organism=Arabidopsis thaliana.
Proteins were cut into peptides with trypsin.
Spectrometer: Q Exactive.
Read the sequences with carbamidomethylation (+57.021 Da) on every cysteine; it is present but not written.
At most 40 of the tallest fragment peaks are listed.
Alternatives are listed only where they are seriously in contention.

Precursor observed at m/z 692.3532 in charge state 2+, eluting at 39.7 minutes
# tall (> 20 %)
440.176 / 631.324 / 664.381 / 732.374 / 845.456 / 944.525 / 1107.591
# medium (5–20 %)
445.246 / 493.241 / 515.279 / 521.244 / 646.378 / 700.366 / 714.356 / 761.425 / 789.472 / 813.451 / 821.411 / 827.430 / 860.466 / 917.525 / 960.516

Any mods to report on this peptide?
The answer is no.

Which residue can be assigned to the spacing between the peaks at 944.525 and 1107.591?
The distance between the peaks is 163.066, which fits the residue mass of tyrosine (Y), 163.063.

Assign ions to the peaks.
m/z 445.25: y4
m/z 521.24: b4-18
m/z 631.32: y5
m/z 714.36: y6-18
m/z 732.37: y6
m/z 845.46: y7
m/z 944.53: y8
m/z 1107.59: y9

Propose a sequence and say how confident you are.
1) EFYVITWNSPK: near certain